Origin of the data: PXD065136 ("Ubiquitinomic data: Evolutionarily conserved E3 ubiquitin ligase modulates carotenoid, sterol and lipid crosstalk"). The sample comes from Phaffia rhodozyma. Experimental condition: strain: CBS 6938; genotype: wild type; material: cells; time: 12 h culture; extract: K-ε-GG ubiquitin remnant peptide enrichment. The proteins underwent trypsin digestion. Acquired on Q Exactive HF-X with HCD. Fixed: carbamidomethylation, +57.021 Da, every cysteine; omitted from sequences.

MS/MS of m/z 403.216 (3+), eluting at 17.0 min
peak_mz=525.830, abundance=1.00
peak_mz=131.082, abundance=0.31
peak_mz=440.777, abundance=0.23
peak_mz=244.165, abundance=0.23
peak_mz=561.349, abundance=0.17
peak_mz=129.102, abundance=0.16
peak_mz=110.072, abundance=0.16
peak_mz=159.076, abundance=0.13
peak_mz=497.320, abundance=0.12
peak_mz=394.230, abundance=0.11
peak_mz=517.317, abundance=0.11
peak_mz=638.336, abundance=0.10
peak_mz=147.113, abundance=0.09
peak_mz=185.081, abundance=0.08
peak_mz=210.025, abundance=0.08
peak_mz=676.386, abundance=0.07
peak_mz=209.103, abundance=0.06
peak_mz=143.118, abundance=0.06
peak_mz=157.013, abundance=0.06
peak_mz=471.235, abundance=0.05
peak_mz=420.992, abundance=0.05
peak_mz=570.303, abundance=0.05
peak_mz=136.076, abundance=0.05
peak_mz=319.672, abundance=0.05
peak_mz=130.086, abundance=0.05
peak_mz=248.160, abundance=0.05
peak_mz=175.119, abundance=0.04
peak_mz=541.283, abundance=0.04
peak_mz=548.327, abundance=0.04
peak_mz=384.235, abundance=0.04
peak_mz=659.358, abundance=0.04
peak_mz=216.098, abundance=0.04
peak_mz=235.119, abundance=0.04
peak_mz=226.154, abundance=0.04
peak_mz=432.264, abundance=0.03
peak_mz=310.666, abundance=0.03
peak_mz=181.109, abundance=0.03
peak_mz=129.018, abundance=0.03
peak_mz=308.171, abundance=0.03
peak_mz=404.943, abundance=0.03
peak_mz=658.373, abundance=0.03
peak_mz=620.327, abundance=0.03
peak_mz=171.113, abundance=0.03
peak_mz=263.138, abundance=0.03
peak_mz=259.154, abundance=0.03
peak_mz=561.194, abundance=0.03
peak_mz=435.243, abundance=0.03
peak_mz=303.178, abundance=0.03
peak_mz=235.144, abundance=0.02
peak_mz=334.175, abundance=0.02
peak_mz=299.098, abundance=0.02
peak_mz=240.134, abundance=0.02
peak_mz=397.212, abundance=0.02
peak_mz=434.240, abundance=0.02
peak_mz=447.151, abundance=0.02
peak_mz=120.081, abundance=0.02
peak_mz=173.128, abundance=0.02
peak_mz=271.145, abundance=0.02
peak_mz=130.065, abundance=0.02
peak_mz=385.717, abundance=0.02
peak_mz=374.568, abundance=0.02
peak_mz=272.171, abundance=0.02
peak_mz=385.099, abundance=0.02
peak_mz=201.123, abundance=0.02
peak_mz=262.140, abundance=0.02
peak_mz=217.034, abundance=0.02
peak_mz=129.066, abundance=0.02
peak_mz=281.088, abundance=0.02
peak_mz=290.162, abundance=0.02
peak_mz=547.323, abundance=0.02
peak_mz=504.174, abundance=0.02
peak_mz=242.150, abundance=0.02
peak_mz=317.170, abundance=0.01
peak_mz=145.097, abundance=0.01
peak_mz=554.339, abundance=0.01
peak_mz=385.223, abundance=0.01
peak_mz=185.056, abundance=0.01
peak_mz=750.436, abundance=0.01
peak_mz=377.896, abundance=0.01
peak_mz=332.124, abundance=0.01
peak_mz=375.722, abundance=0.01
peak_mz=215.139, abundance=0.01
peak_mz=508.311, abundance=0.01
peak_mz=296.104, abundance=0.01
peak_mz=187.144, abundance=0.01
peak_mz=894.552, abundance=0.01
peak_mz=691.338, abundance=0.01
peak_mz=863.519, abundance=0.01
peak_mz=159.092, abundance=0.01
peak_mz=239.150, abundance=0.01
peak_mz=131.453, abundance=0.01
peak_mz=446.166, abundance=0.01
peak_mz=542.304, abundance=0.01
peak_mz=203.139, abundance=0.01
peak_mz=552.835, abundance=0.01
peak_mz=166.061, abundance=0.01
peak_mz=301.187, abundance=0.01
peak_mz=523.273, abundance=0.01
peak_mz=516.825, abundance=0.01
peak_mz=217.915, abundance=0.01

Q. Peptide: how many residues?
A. Residues: 11.

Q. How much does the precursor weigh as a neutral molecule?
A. A neutral mass of 1206.626 Da follows from (m/z − 1.00728) × 3.

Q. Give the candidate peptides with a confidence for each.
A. HAVYVPHTAGR - secure

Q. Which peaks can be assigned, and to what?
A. y1 = 175.119, y3 = 303.178, y5 = 541.283, y5++ = 271.145, y6 = 638.336, y6++ = 319.672, b2 = 209.103, b3 = 308.171, b4 = 471.235, b5 = 570.303, y5-H2O = 523.273, y5-H2O++ = 262.140, y6-H2O = 620.327, y6-H2O++ = 310.666, b3-H2O = 290.162, a2 = 181.109, a5 = 542.304, precursor-H2O+++ = 397.212, H immonium = 110.072, Y immonium = 136.076